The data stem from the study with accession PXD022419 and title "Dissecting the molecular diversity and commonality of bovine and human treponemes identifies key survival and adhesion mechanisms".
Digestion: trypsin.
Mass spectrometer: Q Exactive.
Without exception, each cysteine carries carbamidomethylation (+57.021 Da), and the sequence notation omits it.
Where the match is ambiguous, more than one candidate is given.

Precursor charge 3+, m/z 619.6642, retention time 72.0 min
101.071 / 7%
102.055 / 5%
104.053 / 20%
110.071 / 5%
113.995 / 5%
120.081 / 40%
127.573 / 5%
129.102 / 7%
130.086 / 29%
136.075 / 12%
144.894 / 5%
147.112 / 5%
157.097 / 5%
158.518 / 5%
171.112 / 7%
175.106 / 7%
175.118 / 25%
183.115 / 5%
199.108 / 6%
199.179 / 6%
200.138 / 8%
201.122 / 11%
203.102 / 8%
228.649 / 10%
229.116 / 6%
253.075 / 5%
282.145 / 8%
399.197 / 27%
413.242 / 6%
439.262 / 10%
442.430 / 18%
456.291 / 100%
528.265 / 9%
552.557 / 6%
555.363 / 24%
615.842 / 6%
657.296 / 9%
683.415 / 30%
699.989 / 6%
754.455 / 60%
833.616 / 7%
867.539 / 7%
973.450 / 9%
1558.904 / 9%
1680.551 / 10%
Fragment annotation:
175.118	y_1
456.291	y_4
228.649	y_4^2
555.363	y_5
683.415	y_6
754.455	y_7
867.539	y_8
203.102	b_2
439.262	y_4-NH3
282.145	b_3-H2O
175.106	a_2
171.112	TP-CO internal
199.108	TP internal
201.122	LD-CO internal
229.116	LD internal
528.265	PTTLD internal
101.071	imm. Q
102.055	imm. E
104.053	imm. M
Leading candidate: TTPTTLDEMIAQVPAIR, fairly confident
Modifications: none | Chemical formula: C80H137N21O27S | Precursor mass error: -0.3 ppm | Share of listed intensity explained: 58% | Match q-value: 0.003 | Neutral mass: 1855.971 Da | Order not shown by the fragments: P3-M9, P14-I16